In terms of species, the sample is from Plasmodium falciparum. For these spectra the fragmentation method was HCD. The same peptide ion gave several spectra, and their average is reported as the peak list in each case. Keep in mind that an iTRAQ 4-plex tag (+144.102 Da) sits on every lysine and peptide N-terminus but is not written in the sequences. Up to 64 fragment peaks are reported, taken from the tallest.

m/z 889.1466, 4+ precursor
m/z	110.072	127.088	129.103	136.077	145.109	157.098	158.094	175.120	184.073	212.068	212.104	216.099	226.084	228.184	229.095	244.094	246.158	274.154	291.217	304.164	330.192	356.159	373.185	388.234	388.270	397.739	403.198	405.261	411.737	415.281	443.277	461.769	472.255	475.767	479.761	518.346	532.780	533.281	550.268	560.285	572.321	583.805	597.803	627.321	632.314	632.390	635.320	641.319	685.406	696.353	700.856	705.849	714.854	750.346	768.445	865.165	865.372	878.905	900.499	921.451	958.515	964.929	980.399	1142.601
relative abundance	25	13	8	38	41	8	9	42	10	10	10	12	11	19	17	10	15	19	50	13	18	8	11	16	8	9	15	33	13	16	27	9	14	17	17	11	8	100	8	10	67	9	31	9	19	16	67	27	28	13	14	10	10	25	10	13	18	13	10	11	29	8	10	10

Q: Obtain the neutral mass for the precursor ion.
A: 3552.557 Da, where the mass equals 4 times (m/z − 1.00728).

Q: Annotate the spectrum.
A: 175.120 y1 +R, 304.164 y2 +E, 274.154 b1 +E, 403.198 b2 +E, 550.268 b3 +F, 411.737 b4++ +K, 475.767 b5++ +Q, 533.281 b6++ +D, 597.803 b7++ +E, 641.319 b8++ +S, 714.854 b9++ +F, 696.353 b14+++, 158.094 y1-NH3, 373.185 y3-H3PO4, 472.255 y4-H3PO4, 635.320 y5-H3PO4, 750.346 y6-H3PO4, 865.372 y7-H3PO4, 980.399 y8-H3PO4, 878.905 y13-H3PO4++, 964.929 y15-H3PO4++, 632.314 b8-H2O++, 705.849 b9-H2O++, 246.158 a1, 129.103 VG-CO internal, 157.098 VG internal, 216.099 QD-CO internal, 244.094 QD internal, 388.234 DK internal, 560.285 GDKD internal, 136.077 imm Y, 145.109 tag ion

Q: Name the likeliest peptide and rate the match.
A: EEFKQDESFVGDKDQNFDDDYVS(+79.97)ER
Confidence in the match: 99%
Alternative assignments: none close

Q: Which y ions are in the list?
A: y1 and y2.